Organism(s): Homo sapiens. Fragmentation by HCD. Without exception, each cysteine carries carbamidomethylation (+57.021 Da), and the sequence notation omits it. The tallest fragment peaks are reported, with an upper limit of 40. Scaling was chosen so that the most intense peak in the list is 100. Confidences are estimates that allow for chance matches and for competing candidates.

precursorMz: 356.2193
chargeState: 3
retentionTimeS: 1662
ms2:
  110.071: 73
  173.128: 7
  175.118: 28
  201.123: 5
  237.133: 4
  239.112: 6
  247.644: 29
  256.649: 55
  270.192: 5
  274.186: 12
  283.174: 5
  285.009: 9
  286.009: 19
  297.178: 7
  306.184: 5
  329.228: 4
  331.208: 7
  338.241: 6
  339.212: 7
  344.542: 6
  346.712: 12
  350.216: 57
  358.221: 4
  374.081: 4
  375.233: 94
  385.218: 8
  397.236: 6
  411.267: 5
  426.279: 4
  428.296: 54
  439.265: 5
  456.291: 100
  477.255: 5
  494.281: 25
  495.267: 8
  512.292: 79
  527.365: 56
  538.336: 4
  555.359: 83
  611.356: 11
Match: RLSVVHTVR
Conf.: 99%
Elemental formula: C46H83N17O12 | Error: -4.3 ppm | Intensity explained: 91% | Backbone bonds with an ion: 6 of 8 | From protein: Myelin protein zero-like protein 2 (MPZL2, O60487) | Taxon: Homo sapiens | Measured neutral mass: 1065.636 Da | Order not shown by the fragments: R1-L2, S3-V4
Peak annotations: y1 (175.12), y2 (274.19), y3 (375.23), y4 (512.29), y4^2 (256.65), y5 (611.36), y5^2 (306.18), b2 (270.19), b4 (456.29), b5 (555.36), b6^2 (346.71), b7^2 (397.24), y4-H2O (494.28), y4-NH3 (495.27), y4-H2O^2 (247.64), y5-H2O^2 (297.18), b3-H2O (339.21), b4-NH3 (439.27), b5-NH3 (538.34), a3 (329.23), a4 (428.30), a5 (527.37), precursor-H2O^3 (350.22), internal LS-CO (173.13), internal LS (201.12), internal VH (237.13), internal HT (239.11), immonium H (110.07)